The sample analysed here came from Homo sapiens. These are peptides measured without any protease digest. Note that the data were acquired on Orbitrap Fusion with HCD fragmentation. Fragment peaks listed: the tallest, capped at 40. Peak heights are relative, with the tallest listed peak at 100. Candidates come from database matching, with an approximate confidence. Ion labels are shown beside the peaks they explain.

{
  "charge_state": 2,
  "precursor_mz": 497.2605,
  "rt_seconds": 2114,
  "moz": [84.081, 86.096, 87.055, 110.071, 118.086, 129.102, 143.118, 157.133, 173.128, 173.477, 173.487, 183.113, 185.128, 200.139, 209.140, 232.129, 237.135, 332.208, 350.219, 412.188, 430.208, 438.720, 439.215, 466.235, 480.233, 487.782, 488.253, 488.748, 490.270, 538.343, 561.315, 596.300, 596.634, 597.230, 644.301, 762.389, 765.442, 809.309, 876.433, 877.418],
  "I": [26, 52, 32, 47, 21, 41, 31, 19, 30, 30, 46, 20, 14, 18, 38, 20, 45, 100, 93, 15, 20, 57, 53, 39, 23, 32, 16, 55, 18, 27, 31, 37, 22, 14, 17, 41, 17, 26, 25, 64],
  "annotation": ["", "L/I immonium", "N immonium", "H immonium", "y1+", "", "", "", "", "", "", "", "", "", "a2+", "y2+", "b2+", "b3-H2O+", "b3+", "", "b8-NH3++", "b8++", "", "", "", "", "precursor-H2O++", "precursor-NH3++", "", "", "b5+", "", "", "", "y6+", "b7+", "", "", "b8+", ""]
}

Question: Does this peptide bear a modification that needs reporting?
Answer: No.

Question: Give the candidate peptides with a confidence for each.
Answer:
- HVLPNSNNV [near certain, 99%]